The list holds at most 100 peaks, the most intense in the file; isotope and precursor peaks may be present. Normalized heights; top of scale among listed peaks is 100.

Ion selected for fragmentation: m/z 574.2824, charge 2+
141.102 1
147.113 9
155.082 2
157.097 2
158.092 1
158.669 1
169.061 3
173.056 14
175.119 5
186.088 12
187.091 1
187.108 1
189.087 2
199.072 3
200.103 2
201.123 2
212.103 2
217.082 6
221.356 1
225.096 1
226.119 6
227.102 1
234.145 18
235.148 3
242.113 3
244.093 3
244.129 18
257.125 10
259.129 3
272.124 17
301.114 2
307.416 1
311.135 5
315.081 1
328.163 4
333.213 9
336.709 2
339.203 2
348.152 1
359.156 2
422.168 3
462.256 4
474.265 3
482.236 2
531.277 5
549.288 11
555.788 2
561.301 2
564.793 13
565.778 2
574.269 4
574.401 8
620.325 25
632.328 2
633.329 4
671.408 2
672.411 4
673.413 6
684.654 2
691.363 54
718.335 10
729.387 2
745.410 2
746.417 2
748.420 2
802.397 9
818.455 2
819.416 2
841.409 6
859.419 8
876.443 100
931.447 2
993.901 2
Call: DGVGQAASEVSK (very strong)
Modifications: none | Formula: C46H78N14O20 | Matched intensity: 73% | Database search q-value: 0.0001
Marked peaks: 147.113: y(1)+ | 234.145: y(2)+ | 333.213: y(3)+ | 462.256: y(4)+ | 549.288: y(5)+ | 620.325: y(6)+ | 691.363: y(7)+ | 819.416: y(8)+ | 876.443: y(9)+ | 173.056: b(2)+ | 272.124: b(3)+ | 531.277: y(5)-H2O+ | 802.397: y(8)-NH3+ | 859.419: y(9)-NH3+ | 311.135: b(4)-H2O+ | 244.129: a(3)+ | 157.097: int(GV) | 158.092: int(GQ-CO) | 186.088: int(GQ) | 187.108: int(VS) | 189.087: int(SE-CO) | 199.072: int(SE-H2O) | 200.103: int(QA) | 217.082: int(SE) | 257.125: int(GQA) | 328.163: int(GQAA) | 359.156: int(AASE) | 187.091: int(GQ) 13C | 235.148: y(2)+ 13C

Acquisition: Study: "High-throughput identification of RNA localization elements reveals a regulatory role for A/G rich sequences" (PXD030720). Organism(s): Mus musculus. Conditions of this sample: material: RNA pull-down eluate from differentiated neuronal cell lysate; extract: desthiobiotinylated RNA affinity purification. The peptides come from proteins digested with trypsin. Acquisition was done on Q Exactive HF. Peaks come from MaxQuant's processed lists, in which most multiply charged fragments are given as 1+.